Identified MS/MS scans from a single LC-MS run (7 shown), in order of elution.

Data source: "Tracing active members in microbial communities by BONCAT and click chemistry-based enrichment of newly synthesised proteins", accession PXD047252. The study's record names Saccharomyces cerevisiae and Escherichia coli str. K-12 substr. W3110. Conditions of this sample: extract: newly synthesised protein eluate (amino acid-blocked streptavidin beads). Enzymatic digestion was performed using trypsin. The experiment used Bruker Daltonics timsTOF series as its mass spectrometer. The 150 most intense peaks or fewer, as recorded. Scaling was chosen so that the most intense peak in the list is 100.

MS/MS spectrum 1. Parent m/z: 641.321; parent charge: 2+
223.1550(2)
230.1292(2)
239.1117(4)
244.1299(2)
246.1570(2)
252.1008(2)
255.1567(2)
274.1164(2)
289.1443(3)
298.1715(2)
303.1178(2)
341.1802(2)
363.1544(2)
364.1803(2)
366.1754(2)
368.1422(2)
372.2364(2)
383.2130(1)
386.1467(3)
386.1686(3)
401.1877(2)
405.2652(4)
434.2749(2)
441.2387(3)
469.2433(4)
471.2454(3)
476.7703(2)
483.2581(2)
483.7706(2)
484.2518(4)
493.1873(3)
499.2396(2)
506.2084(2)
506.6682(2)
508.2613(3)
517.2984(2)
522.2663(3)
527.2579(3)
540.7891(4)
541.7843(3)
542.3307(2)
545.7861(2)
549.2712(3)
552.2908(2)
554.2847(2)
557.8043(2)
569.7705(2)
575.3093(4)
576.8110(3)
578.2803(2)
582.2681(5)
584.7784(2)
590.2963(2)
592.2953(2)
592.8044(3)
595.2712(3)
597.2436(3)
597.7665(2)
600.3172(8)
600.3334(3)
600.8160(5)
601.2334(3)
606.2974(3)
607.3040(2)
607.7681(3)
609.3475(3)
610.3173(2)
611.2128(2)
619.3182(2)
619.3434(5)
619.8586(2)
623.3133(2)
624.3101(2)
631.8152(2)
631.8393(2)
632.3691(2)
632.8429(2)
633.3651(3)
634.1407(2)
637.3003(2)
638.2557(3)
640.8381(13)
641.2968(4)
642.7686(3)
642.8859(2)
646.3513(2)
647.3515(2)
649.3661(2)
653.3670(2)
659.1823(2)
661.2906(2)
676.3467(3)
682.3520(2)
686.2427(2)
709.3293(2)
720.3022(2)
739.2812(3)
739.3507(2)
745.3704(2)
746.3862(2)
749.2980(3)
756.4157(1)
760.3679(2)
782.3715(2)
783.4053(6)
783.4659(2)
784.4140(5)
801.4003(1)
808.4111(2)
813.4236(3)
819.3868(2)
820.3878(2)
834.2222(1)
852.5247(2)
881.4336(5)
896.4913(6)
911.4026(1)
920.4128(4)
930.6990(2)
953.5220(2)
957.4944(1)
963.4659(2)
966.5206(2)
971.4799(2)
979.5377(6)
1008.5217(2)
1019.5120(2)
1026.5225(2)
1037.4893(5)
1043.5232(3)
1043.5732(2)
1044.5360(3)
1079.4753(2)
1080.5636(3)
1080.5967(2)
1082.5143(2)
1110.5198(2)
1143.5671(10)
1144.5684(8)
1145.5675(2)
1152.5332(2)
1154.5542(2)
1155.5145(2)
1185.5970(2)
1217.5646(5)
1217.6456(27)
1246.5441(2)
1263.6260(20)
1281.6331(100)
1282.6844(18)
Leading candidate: HTM[Oxidation]IHEQITR (90%)
Elemental formula: C53H88N18O17S | Order taken from the database: H1-T2, Q7-R10
Identified fragments:
- 239.1117: b2
- 386.1467: b3
- 517.2984: y4
- 522.2663: y8^2+
- 646.3513: y5
- 783.4053: y6
- 784.4140: y6 isotope
- 896.4913: y7
- 1043.5232: y8
- 1281.6331: parent

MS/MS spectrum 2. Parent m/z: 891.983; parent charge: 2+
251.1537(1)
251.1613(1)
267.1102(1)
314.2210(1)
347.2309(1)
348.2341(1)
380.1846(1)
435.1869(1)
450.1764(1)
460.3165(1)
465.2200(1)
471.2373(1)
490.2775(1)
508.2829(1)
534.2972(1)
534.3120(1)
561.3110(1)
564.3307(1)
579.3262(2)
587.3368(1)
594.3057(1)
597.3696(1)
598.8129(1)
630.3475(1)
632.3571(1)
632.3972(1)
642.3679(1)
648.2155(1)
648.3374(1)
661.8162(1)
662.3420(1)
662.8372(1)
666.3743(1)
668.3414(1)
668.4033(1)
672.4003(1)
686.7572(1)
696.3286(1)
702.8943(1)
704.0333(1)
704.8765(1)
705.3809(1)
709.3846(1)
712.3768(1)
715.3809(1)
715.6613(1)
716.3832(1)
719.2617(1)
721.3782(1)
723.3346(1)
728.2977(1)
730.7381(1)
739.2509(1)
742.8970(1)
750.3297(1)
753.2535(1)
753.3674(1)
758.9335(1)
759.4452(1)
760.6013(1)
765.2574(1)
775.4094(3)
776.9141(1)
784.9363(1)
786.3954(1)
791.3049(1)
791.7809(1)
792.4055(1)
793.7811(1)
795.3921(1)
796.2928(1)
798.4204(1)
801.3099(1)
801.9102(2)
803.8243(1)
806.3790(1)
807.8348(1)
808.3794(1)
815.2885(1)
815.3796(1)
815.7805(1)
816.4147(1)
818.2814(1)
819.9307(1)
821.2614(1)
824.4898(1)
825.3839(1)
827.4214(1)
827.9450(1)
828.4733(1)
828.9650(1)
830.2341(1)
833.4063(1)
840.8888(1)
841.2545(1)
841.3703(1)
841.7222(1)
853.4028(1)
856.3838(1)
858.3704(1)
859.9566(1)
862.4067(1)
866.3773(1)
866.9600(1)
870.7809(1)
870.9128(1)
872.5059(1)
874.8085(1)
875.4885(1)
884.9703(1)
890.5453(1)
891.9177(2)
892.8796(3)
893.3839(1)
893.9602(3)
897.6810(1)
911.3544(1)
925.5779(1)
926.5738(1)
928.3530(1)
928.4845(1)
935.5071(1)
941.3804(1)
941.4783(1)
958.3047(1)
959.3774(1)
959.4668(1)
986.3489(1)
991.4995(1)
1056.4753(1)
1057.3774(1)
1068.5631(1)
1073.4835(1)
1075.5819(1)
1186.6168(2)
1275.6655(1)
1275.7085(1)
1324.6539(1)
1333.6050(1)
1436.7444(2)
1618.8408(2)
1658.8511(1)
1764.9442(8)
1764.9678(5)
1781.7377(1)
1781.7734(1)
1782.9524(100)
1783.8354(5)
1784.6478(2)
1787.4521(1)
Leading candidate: EHLKAHGGENIHIISK (90%)
Elemental formula: C78H127N25O23 | Order taken from the database: E1-H2, L3-K4, G7-E9, N10-I11, S15-K16
Identified fragments:
- 267.1102: b2
- 347.2309: y3
- 348.2341: y3 isotope
- 460.3165: y4
- 471.2373: b9-H2O^2+
- 490.2775: b4-H2O
- 508.2829: b4
- 534.2972: y10^2+
- 561.3110: b5-H2O
- 579.3262: b5
- 594.3057: y11-NH3^2+
- 597.3696: y5
- 662.3420: b12^2+
- 758.9335: y14^2+
- 775.4094: b14^2+
- 824.4898: y7
- 941.4783: b9-H2O
- 959.4668: b9
- 1056.4753: b10-NH3
- 1186.6168: b11
- 1275.6655: y12
- 1436.7444: b13
- 1618.8408: b15-H2O

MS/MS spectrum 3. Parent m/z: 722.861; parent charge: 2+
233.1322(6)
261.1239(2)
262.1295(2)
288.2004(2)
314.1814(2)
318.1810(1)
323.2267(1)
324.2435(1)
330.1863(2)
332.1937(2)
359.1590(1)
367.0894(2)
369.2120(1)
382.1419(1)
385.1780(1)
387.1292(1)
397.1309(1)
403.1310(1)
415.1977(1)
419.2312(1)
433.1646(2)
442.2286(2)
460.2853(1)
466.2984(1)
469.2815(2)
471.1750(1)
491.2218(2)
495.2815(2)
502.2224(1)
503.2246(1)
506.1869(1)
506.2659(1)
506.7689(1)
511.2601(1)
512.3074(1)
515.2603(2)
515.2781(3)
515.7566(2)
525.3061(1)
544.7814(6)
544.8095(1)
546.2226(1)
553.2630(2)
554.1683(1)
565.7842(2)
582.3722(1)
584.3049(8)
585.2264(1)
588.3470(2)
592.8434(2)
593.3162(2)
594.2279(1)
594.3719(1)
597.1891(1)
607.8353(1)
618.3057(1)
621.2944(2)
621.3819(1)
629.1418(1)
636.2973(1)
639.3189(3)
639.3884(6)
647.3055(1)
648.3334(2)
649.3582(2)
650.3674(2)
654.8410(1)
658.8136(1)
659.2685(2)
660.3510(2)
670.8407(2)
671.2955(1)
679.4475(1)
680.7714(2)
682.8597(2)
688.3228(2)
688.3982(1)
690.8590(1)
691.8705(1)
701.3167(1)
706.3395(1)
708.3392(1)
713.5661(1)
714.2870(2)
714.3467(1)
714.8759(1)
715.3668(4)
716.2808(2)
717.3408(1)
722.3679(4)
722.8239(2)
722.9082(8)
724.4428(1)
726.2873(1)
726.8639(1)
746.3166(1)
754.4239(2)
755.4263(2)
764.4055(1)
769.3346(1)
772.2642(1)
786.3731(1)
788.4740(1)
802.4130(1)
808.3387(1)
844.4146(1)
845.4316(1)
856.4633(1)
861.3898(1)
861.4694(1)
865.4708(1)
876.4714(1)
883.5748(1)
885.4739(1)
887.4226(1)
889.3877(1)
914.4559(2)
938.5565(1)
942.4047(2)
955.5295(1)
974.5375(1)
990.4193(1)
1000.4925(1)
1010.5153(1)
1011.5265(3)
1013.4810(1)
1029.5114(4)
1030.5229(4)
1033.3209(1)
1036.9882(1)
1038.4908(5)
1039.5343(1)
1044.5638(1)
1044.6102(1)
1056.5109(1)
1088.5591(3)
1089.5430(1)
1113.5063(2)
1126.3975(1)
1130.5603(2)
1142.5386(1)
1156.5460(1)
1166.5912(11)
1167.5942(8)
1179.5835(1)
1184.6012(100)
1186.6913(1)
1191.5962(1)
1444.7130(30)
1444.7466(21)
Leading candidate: M[Oxidation]IPGFEDGIKGHK (99%)
Elemental formula: C64H101N17O19S | Order taken from the database: P3-G4, K10-K13
Identified fragments:
- 233.1322: a2
- 261.1239: b2
- 330.1863: a3
- 415.1977: b4
- 442.2286: y8^2+
- 469.2815: y4
- 506.7689: y9-H2O^2+
- 582.3722: y5
- 584.3049: y11-NH3^2+
- 639.3884: y6
- 649.3582: y12^2+
- 690.8590: parent-CH4SO^2+
- 714.3467: parent-NH3^2+
- 754.4239: y7
- 1013.4810: y9-NH3
- 1030.5229: y9
- 1166.5912: y11-H2O
- 1167.5942: y11-H2O isotope
- 1184.6012: y11
- 1444.7130: parent

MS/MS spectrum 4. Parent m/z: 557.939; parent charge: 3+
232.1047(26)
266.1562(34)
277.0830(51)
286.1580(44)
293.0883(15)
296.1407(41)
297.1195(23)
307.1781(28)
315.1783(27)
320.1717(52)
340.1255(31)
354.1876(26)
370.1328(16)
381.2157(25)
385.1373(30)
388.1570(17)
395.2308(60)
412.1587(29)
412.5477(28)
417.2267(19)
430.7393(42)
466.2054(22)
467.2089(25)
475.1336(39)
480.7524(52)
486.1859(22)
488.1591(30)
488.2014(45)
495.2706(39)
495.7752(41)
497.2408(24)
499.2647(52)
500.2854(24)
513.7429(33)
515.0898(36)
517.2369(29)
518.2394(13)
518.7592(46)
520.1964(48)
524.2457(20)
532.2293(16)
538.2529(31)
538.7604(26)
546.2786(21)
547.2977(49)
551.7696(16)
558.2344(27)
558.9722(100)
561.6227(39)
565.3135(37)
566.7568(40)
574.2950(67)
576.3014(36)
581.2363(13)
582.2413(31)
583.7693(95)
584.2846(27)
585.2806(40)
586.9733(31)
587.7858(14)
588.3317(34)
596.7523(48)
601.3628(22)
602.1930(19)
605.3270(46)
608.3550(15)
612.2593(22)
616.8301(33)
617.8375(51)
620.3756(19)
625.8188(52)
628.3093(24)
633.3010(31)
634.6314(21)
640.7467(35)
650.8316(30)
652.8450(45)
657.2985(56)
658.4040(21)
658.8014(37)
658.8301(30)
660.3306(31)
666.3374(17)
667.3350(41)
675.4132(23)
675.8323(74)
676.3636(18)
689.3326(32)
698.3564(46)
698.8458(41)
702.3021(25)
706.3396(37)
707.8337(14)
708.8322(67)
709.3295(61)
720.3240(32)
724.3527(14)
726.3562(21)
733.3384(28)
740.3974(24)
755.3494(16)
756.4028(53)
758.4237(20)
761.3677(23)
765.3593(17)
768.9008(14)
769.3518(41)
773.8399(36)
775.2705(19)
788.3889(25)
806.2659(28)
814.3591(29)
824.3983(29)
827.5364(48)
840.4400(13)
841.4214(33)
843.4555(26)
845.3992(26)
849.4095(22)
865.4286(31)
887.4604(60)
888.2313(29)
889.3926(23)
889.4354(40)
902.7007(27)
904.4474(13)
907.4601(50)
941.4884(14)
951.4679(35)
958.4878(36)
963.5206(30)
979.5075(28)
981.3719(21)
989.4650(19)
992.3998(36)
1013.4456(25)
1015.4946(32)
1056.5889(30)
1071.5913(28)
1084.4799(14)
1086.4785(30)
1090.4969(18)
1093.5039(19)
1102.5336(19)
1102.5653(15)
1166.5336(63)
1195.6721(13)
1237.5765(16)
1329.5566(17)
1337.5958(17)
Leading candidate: SGITFSQELKDSGM[Oxidation]R (90%)
Elemental formula: C69H114N20O26S | Order taken from the database: S1-I3, S6-Q7, E8-K10, S12-G13, M14-R15
Identified fragments:
- 466.2054: y4
- 546.2786: b10^2+
- 551.7696: y10-CH4SO^2+
- 581.2363: y5
- 583.7693: y10^2+
- 657.2985: y11^2+
- 675.8323: b13^2+
- 707.8337: y12^2+
- 755.3494: y13-H2O^2+
- 951.4679: y8
- 1102.5336: y10-CH4SO
- 1166.5336: y10

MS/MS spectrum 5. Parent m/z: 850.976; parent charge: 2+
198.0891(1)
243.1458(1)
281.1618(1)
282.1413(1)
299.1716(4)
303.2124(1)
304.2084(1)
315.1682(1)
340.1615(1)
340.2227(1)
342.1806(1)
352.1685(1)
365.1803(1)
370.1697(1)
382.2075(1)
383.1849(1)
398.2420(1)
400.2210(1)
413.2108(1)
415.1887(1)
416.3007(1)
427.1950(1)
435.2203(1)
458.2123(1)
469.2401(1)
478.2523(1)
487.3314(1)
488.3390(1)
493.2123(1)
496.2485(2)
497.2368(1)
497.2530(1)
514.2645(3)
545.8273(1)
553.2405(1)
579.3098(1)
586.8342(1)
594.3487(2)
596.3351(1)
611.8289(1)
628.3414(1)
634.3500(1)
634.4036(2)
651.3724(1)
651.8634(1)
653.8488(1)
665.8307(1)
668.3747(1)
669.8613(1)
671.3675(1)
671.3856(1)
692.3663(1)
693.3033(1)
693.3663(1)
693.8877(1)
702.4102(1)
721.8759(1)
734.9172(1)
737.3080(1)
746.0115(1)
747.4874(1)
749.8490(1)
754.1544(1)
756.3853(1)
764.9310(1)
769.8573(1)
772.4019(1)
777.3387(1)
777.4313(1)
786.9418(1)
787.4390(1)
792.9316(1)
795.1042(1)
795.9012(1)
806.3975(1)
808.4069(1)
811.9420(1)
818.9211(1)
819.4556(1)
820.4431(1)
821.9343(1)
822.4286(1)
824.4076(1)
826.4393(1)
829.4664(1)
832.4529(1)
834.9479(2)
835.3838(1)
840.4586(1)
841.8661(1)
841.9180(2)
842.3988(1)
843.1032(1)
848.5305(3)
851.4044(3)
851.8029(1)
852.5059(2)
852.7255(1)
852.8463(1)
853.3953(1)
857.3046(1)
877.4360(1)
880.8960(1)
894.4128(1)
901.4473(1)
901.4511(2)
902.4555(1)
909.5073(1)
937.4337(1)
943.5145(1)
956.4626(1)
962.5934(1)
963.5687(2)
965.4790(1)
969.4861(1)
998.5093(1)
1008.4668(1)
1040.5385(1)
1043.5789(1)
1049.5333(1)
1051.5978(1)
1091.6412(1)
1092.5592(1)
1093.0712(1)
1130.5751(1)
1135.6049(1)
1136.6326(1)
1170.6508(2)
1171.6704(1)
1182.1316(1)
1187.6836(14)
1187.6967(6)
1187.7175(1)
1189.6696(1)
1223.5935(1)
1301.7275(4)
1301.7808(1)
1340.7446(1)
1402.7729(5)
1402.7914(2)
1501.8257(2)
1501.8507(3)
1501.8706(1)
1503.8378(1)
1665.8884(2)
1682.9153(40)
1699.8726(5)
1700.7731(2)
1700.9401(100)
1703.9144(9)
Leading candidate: QAVTNPQNTLFAIKR (99%)
Elemental formula: C75H125N23O22 | Order taken from the database: K14-R15
Identified fragments:
- 281.1618: b3-H2O
- 282.1413: b3-NH3
- 299.1716: b3
- 303.2124: y2
- 315.1682: int. VTN
- 340.1615: int. NPQ
- 382.2075: b4-H2O
- 400.2210: b4
- 416.3007: y3
- 487.3314: y4
- 496.2485: b5-H2O
- 497.2368: b5-NH3
- 497.2530: b5-H2O isotope
- 514.2645: b5
- 545.8273: y9^2+
- 594.3487: y10^2+
- 634.4036: y5
- 651.3724: y11^2+
- 747.4874: y6
- 786.9418: y14^2+
- 787.4390: y14^2+ isotope
- 848.5305: y7
- 937.4337: b9-NH3
- 962.5934: y8
- 1049.5333: b10-H2O
- 1170.6508: y10-NH3
- 1187.6836: y10
- 1301.7275: y11
- 1402.7729: y12
- 1501.8507: y13
- 1700.9401: parent

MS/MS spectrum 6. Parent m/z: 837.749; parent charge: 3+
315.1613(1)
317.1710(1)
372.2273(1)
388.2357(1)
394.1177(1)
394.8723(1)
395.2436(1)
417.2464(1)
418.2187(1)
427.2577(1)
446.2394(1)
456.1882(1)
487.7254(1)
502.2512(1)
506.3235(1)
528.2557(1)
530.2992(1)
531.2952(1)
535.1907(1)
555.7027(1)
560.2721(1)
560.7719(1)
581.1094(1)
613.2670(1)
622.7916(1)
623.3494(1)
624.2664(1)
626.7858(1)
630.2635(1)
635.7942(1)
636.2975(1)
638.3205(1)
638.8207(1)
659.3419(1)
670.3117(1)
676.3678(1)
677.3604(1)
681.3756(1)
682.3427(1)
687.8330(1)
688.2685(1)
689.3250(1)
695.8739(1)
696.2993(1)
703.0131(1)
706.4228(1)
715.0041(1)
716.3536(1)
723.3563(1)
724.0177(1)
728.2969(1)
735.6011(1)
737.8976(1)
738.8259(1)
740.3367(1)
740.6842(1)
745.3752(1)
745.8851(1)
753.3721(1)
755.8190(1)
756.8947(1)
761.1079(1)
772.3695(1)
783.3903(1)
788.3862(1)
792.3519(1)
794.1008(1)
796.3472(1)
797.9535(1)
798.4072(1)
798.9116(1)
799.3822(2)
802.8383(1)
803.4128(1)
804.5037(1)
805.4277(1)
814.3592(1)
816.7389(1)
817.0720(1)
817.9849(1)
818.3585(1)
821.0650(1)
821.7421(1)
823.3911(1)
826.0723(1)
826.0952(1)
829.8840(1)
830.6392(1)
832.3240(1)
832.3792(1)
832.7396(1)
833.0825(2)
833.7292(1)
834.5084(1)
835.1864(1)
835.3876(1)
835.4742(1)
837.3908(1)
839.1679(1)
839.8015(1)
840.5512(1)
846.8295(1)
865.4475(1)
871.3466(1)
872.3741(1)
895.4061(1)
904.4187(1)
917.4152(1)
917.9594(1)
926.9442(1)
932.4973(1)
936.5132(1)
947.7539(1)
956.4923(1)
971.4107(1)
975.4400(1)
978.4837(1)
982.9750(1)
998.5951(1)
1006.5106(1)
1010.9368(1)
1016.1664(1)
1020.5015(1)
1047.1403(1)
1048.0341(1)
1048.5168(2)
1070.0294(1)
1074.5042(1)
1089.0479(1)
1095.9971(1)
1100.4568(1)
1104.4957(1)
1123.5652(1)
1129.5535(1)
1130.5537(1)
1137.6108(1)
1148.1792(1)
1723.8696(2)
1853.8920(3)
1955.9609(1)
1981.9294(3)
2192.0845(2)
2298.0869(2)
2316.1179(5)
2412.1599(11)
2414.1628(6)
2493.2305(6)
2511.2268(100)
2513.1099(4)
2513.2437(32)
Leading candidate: VPGYLEEEGANKSSNTETFVAIR (90%)
Elemental formula: C109H171N29O39 | Order taken from the database: P2-G3, G9-S13, S14-N15, T18-R23
Identified fragments:
- 530.2992: b5
- 635.7942: b12-NH3^2+
- 659.3419: b6
- 687.8330: b13^2+
- 706.4228: y6
- 753.3721: y20^3+
- 788.3862: b7
- 829.8840: b16-H2O^2+
- 835.4742: y7
- 917.4152: b8
- 917.9594: y17-H2O^2+
- 926.9442: y17^2+
- 936.5132: y8
- 982.9750: y18-NH3^2+
- 1048.0341: y19^2+
- 1129.5535: y20^2+
- 1137.6108: y10
- 1723.8696: y16
- 1981.9294: y18
- 2298.0869: y21-NH3
- 2412.1599: y22
- 2511.2268: parent

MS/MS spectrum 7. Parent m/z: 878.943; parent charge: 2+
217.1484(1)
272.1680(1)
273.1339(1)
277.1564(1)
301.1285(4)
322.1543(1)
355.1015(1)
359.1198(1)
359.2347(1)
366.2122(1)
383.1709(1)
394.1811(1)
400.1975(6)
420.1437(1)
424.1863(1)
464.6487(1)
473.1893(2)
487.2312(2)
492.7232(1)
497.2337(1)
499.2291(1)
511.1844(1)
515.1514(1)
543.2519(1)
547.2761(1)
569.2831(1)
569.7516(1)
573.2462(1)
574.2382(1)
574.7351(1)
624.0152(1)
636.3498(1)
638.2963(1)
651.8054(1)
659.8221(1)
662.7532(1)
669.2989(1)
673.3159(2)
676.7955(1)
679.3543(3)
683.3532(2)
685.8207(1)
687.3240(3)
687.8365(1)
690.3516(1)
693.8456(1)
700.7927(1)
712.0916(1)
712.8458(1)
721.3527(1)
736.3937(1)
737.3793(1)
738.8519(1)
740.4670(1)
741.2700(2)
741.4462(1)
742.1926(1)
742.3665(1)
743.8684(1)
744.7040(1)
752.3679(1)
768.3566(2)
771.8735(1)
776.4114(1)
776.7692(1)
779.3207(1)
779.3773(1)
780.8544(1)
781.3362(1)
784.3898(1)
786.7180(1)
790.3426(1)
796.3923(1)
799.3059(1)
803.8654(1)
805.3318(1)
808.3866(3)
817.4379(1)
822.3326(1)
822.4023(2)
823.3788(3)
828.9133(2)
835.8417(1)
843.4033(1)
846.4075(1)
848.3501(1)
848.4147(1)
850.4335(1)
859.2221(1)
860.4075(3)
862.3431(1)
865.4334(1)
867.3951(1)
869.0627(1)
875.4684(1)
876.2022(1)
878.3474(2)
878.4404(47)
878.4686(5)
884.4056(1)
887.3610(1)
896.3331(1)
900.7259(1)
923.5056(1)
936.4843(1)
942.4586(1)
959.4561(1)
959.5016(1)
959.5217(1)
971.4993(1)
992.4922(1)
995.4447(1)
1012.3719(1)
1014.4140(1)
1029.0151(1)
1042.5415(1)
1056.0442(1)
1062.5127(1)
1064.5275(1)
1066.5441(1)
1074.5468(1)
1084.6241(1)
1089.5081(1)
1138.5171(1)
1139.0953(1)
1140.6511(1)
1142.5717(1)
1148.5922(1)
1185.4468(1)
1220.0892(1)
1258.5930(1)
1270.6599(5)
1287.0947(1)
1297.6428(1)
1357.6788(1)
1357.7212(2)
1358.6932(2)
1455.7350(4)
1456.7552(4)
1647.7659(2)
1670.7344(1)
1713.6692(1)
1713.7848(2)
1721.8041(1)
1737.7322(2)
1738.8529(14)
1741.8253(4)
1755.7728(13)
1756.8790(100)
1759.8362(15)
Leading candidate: NWVSPVDAIVERDEK (90%)
Elemental formula: C77H121N21O26 | Order taken from the database: N1-W2, P5-V6, A8-E11, R12-K15
Identified fragments:
- 273.1339: a2
- 301.1285: b2
- 383.1709: b3-NH3
- 400.1975: b3
- 487.2312: b4
- 547.2761: y4
- 679.3543: y12^2+
- 683.3532: b6
- 781.3362: b7-NH3
- 959.5217: y8
- 1064.5275: b10-NH3
- 1074.5468: y9
- 1270.6599: y11
- 1357.6788: y12
- 1756.8790: parent